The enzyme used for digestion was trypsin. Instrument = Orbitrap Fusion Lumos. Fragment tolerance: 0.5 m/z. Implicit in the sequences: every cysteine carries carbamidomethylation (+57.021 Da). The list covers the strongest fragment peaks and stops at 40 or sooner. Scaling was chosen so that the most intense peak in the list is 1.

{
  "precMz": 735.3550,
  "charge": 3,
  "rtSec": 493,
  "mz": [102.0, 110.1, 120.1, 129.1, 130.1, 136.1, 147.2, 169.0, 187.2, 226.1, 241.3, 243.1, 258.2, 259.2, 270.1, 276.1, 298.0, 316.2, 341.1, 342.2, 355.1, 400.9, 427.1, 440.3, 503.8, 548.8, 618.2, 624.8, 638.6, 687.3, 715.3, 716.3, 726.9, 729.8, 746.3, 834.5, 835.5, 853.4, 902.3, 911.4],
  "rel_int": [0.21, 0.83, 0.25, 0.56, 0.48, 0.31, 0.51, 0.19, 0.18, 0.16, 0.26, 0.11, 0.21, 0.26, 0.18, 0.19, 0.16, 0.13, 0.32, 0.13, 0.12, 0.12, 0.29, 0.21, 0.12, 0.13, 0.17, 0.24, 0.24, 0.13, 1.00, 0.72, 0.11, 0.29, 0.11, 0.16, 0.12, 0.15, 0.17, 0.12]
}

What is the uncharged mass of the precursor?
With 1.00728 as the proton mass, (m/z − 1.00728) × 3 = 2203.043 Da.

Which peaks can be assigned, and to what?
mz,ion
715.3,y6+
110.1,H immonium
129.1,y1-H2O+
147.2,y1+
136.1,Y immonium
427.1,b4-H2O+ or y7++
259.2,y2-NH3+
120.1,F immonium
638.6,y10++
258.2,y2-H2O+
102.0,a1+
169.0,b2-H2O+
276.1,y2+
187.2,b2+
618.2,y5+
834.5,y7-H2O+
298.0,b3-H2O+
316.2,b3+
911.4,b8-H2O+

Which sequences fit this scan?
EGEEENKILFYHPNEVEK
Match confidence: near certain

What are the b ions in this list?
b2 and b3.

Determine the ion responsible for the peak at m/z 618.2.
The annotation at m/z 618.2 is y5+, which stands for the last 5 residues (NEVEK), charge 1+.